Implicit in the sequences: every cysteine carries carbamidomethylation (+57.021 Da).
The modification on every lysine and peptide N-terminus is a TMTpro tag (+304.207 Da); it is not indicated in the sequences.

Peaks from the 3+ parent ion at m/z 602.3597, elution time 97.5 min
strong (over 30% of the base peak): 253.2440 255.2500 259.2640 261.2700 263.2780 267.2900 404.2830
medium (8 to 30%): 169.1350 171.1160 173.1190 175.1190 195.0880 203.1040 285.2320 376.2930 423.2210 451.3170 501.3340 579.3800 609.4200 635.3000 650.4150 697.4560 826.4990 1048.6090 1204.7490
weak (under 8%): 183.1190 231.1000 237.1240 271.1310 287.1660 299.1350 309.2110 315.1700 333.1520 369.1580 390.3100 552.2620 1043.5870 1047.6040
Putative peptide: VPPVEETVAQK (confidence 0.99)
Mods: only the fixed ones; Calculated monoisotopic mass: 1804.0591 Da; Precursor error: -1.0 ppm; Bonds covered: 7 of 10; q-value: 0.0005; Order taken from the database: P3-V4, E6-V8
Annotated peaks:
b(1) 404.2830
y(3) 650.4150
b(4) 697.4560
internal PPVE 423.2210
y(1) 451.3170
b(2) 501.3340
b(5) 826.4990
y(2) 579.3800
internal PPVEE 552.2620

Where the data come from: The sample under study is from Cricetulus griseus. Sample conditions: run type: fraction series; strain: CHO-K1 GS; material: cells; extract: tryptic peptides, high pH reversed-phase fraction; fraction: fraction 2. Protease used: trypsin. Acquired on timsTOF Pro.